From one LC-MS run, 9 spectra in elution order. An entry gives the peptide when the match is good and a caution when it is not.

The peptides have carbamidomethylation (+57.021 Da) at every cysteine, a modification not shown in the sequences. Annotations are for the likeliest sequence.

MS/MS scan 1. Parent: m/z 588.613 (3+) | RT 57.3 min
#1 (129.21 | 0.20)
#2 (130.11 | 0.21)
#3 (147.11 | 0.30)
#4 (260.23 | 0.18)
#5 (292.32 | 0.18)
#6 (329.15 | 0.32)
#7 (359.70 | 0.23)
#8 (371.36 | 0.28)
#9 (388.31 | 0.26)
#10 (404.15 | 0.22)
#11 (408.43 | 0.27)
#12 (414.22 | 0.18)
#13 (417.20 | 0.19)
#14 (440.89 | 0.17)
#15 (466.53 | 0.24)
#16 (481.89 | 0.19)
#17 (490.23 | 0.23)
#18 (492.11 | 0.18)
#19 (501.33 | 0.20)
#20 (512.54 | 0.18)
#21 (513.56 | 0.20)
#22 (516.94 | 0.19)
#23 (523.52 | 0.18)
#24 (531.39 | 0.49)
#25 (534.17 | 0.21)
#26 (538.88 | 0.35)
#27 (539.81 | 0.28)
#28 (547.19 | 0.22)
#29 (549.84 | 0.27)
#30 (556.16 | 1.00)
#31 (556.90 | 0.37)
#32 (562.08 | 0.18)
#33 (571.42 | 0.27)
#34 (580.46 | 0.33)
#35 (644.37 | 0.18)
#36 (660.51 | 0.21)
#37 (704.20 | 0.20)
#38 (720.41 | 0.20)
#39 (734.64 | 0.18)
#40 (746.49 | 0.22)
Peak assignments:
parent-H3PO4+++: 556.16
b9-H3PO4++: 531.39
b9++: 580.46
y1: 147.11
b9-H2O++: 571.42
b7++: 466.53
b6-H3PO4: 746.49
y1-NH3: 130.11
b12-H3PO4++: 660.51
y7: 720.41
a1 or y1-H2O: 129.21
y8++ or b7-H3PO4++: 417.20
b5-H3PO4++: 292.32
y2: 260.23
Sequences that fit: {"RRSS[Phospho]NYSLDGSNSLK": "40%", "RRS[Phospho]SNYSLDGSNSLK": "40%", "RRSSNYS[Phospho]LDGSNSLK": "15%"}
The peaks do not settle the modification site.
Source protein: Protein phosphatase type 2A regulatory subunit RTS3 (RTS3, P53289)
Position in protein: 235-249

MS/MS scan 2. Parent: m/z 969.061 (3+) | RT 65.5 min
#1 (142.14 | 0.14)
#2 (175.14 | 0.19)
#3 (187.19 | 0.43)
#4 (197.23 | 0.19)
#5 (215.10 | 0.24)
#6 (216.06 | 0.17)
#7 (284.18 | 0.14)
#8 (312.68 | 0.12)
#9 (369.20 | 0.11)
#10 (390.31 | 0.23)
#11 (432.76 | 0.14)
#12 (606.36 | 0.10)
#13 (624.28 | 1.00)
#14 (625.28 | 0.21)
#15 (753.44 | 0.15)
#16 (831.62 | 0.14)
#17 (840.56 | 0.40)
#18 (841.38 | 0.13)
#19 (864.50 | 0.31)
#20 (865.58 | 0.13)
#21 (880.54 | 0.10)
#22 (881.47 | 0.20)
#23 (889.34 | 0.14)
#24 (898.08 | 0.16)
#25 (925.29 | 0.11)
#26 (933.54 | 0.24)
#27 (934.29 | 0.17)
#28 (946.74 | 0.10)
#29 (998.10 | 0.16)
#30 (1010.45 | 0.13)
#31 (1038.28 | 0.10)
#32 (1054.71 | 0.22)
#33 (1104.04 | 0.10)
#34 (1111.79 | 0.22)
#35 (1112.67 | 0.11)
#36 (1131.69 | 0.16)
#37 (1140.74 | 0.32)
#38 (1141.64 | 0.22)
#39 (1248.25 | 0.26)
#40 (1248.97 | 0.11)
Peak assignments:
y5: 624.28
a2: 187.19
y7-NH3: 864.50
b2: 215.10
y3: 390.31
y5 isotope: 625.28
y7: 881.47
b2-H2O: 197.23
y1: 175.14
b16++ or y23+++: 898.08
y6: 753.44
b3-H2O: 284.18
y7-NH3 isotope: 865.58
y8: 1010.45
y5++: 312.68
y5-H2O: 606.36
Sequences that fit: {"ITSQGDLEADGS[Phospho]S[Phospho]DEETEQEPHSKR": "55%", "ITSQGDLEADGS[Phospho]SDEET[Phospho]EQEPHSKR": "10%", "ITSQGDLEADGSS[Phospho]DEET[Phospho]EQEPHSKR": "10%", "ITS[Phospho]QGDLEADGSS[Phospho]DEETEQEPHSKR": "5%", "another sequence or form": "20%"}
The peaks do not settle the modification site.

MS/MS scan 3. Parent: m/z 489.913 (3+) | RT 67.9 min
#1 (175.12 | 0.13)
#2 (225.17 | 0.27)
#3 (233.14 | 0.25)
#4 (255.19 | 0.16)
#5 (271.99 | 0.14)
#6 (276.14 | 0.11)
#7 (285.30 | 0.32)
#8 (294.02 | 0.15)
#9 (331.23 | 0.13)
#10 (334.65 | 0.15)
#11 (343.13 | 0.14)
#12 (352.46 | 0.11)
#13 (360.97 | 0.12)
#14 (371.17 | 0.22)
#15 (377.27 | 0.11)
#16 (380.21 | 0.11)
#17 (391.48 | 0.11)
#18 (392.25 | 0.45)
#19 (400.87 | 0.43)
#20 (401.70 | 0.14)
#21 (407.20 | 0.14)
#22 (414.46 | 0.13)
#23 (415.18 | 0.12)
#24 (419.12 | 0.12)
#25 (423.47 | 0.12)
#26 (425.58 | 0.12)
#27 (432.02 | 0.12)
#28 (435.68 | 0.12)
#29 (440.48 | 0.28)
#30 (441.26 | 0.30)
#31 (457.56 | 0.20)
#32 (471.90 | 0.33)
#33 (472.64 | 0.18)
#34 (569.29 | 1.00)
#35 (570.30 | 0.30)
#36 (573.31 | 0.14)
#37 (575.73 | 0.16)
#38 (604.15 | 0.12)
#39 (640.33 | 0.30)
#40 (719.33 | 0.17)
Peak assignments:
y5: 569.29
y5++: 285.30
y5 isotope: 570.30
b8-H2O++: 441.26
y6: 640.33
b2: 225.17
parent-H3PO4+++: 457.56
y8++: 472.64
b3-H2O: 294.02
y11-H3PO4++: 573.31
y2: 271.99
b4-H2O: 407.20
y1: 175.12
Sequences that fit: {"SHSLVS[Phospho]HAPSIPR": "55%", "SHS[Phospho]LVSHAPSIPR": "40%"}
The peaks do not settle the modification site.
Source protein: Meiotic sister-chromatid recombination protein 3 (MSC3, Q05812)
Position in protein: 55-67

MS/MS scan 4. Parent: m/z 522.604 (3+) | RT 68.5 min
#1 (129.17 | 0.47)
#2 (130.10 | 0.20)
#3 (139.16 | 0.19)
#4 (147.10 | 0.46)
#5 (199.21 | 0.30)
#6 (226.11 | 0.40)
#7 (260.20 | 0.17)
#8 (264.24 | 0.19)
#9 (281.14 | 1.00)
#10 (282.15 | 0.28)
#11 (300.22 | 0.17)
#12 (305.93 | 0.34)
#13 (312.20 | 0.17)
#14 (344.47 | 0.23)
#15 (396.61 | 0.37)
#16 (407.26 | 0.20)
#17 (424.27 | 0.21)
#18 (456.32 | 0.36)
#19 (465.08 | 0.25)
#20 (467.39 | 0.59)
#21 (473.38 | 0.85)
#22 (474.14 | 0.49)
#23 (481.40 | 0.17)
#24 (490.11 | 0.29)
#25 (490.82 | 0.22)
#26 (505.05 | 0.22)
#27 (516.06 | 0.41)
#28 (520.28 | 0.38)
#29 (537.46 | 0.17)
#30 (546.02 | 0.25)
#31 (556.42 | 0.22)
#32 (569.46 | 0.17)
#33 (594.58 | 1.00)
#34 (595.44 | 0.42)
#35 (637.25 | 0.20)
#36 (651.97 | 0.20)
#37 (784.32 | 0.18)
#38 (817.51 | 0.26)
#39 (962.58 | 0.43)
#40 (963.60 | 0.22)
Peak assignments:
b3-H3PO4: 281.14
y11++: 594.58
b9-H3PO4++ or y13+++: 467.39
y1-H2O: 129.17
y1: 147.10
y9: 962.58
b10-H3PO4++ or b9++: 516.06
y2-H2O: 226.11
y11+++: 396.61
parent-H3PO4+++: 490.11
y10++: 546.02
y9 isotope: 963.60
Sequences that fit: {"S[Phospho]PNPQSLARPPPPK": "90%"}
Monoisotopic mass: 1564.7763 Da
Explained intensity: 44%
Source protein: CTD kinase subunit alpha (CTK1, Q03957)
Position in protein: 26-39

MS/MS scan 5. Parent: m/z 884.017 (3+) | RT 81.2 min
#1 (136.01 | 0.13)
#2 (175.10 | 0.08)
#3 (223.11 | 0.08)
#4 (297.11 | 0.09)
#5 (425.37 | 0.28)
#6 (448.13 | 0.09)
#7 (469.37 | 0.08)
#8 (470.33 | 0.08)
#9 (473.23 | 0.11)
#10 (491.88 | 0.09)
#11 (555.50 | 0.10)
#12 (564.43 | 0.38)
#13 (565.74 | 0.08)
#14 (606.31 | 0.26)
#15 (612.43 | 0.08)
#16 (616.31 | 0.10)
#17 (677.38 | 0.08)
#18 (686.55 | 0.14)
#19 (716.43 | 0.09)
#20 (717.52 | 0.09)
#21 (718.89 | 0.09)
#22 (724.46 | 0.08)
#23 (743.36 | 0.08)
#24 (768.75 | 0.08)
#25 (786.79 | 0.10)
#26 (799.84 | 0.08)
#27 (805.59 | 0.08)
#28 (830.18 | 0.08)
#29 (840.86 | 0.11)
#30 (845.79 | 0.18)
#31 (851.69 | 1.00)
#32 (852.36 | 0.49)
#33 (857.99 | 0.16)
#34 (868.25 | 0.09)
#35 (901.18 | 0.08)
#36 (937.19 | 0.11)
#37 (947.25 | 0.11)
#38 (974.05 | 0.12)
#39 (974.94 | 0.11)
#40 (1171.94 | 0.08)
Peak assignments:
parent-H3PO4+++: 851.69
b15-H3PO4++: 852.36
y9++: 564.43
y7++: 425.37
b6: 606.31
y11++ or y6: 686.55
Imm-Y: 136.01
b16-H2O++ or y16-H3PO4++: 974.05
y4: 473.23
b8: 868.25
b15++: 901.18
b9-H3PO4++: 469.37
y5-NH3: 612.43
y11-H2O++: 677.38
y1: 175.10
Sequences that fit: {"GRGYGDFDS[Phospho]EDEDYDYGRSPNR": "90%"}
Monoisotopic mass: 2649.0041 Da
Explained intensity: 59%
Source protein: Protein YSC84 (YSC84, P32793)
Position in protein: 293-314

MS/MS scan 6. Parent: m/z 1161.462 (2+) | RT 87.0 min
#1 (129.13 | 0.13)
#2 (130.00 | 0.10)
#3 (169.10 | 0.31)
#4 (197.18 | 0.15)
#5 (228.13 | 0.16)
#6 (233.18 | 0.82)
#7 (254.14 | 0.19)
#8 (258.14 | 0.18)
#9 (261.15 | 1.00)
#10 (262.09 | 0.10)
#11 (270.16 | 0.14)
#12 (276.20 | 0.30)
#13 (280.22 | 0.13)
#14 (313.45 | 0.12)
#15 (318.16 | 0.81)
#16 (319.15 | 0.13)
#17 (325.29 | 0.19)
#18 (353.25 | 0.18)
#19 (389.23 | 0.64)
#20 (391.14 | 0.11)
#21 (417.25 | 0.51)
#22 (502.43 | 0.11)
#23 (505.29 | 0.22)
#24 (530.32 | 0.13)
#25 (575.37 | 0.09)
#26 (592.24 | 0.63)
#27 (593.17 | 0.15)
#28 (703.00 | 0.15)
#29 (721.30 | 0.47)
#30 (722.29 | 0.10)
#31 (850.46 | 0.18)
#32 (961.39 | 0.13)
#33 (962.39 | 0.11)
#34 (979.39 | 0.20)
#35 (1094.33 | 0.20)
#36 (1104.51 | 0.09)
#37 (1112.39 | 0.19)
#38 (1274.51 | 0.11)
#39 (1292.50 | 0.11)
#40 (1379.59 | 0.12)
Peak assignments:
b2: 261.15
a2: 233.18
b3: 318.16
a4: 389.23
y5: 592.24
b4: 417.25
y6: 721.30
y2: 276.20
y4: 505.29
y8: 979.39
y9: 1094.33
parent-H3PO4++: 1112.39
y2-H2O: 258.14
y7: 850.46
y5 isotope: 593.17
y1-H2O: 129.13
y8-H2O: 961.39
b5: 530.32
y12-H3PO4: 1379.59
y3: 391.14
y11-H2O: 1292.50
y6 isotope: 722.29
Sequences that fit: {"M[Oxidation]IGVLNNSS[Phospho]ESDEEESNDEK": "50%", "M[Oxidation]IGVLNNSSES[Phospho]DEEESNDEK": "35%", "M[Oxidation]IGVLNNS[Phospho]SESDEEESNDEK": "15%"}
The peaks do not settle the modification site.
Source protein: 26S proteasome regulatory subunit RPN13 (RPN13, O13563)
Position in protein: 125-144

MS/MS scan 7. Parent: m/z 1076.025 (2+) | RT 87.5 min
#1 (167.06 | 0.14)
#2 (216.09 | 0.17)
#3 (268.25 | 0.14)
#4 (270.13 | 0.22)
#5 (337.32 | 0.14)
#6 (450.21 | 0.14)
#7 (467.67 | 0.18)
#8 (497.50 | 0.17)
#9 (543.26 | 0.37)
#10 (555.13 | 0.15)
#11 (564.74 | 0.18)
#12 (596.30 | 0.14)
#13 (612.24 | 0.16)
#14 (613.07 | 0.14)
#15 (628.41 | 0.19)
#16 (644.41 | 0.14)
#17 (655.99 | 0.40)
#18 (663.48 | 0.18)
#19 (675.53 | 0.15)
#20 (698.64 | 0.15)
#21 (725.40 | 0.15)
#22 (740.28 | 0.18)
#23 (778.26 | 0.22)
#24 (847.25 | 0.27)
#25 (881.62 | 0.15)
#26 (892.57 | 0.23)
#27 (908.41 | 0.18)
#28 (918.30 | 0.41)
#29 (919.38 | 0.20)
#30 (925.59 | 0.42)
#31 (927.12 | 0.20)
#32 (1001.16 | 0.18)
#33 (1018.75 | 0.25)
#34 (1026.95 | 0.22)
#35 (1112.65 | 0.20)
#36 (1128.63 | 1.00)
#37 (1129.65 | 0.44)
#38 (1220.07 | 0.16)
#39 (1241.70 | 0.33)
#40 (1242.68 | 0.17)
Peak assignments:
y10: 1128.63
y10 isotope: 1129.65
b9-H3PO4: 925.59
y8: 918.30
y11: 1241.70
y7: 847.25
y16++ or b8-H2O: 892.57
parent-H3PO4++: 1026.95
b3-H3PO4: 270.13
y17-H3PO4++: 927.12
y8 isotope: 919.38
y10++: 564.74
y11 isotope: 1242.68
b6-H3PO4: 555.13
Sequences that fit: {"SLS[Phospho]PTSEKIPIAGQEQEEK": "55%", "S[Phospho]LSPTSEKIPIAGQEQEEK": "25%", "another sequence or form": "20%"}
The peaks do not settle the modification site.
Source protein: Nucleoporin NUP159 (NUP159, P40477)
Position in protein: 402-420

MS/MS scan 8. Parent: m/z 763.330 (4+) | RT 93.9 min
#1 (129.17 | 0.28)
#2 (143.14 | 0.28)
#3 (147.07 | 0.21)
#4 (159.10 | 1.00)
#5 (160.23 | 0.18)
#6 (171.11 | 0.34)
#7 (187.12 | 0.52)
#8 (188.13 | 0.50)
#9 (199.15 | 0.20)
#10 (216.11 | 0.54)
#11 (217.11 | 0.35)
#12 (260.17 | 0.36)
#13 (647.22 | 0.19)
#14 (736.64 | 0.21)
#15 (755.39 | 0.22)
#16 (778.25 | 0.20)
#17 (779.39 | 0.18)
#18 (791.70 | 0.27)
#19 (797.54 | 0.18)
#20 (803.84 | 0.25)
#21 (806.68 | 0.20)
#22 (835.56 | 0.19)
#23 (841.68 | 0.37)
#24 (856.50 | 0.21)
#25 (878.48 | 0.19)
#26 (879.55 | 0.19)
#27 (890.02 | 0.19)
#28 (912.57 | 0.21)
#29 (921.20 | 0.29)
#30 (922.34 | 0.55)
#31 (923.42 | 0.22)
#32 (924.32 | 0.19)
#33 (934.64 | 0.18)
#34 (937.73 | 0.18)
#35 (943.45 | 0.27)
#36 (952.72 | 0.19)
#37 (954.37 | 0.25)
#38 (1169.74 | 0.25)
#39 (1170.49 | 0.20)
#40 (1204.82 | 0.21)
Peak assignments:
y8: 922.34
b2: 216.11
y14++: 841.68
y2: 260.17
y1-H2O: 129.17
y8 isotope: 923.42
y22-H3PO4++: 1204.82
y1: 147.07
b2-NH3: 199.15
y6: 778.25
y15-H2O++: 890.02
y16-H3PO4++: 878.48
y5: 647.22
Sequences that fit: {"NTDTIASEVHEGDNHS[Phospho]NNLGSMEEEIK": "55%", "NTDT[Phospho]IASEVHEGDNHSNNLGSMEEEIK": "15%", "NTDTIAS[Phospho]EVHEGDNHSNNLGSMEEEIK": "15%", "another sequence or form": "15%"}
The peaks do not settle the modification site.
Source protein: GTPase-activating protein GYP5 (GYP5, Q12344)
Position in protein: 10-36

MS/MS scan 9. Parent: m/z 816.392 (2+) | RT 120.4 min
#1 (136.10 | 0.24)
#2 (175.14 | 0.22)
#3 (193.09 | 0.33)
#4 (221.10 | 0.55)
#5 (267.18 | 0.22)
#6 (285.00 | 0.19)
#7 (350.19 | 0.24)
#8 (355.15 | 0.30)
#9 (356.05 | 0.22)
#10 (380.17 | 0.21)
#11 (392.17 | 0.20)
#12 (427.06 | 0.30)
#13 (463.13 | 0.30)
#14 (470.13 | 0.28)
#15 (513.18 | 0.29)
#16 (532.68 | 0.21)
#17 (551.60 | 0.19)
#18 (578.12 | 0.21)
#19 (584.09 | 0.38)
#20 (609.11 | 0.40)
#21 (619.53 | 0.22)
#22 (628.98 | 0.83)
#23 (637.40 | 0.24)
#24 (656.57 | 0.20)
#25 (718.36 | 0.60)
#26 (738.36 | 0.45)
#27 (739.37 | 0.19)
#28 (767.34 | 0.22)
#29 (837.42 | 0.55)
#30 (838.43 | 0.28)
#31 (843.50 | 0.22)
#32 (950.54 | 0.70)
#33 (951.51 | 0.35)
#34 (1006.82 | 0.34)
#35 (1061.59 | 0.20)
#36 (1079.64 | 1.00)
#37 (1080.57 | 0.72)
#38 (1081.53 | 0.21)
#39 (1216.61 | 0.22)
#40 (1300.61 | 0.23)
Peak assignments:
y8: 1079.64
y8 isotope: 1080.57
y7: 950.54
y6: 837.42
y5: 738.36
y9++: 609.11
y7 isotope: 951.51
y6 isotope: 838.43
Imm-Y: 136.10
y4: 637.40
y1: 175.14
y9: 1216.61
y8-H2O: 1061.59
y5 isotope: 739.37
Sequences that fit: {"AYT[Phospho]HEIVTLWYR": "90%", "AY[Phospho]THEIVTLWYR": "10%"}
The peaks do not settle the modification site.
Monoisotopic mass: 1630.7545 Da
Explained intensity: 43%
Source protein: Cyclin-dependent kinase 1 (CDC28, P00546)
Position in protein: 167-178

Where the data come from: Sample origin: Saccharomyces cerevisiae. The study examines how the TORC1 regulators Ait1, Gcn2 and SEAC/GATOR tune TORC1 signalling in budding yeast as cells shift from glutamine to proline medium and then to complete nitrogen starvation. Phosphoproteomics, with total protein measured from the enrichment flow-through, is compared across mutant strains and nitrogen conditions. The proteins underwent trypsin digestion. Acquired on Orbitrap Fusion Lumos. Fragment masses are of low resolution, good to about 0.5 m/z.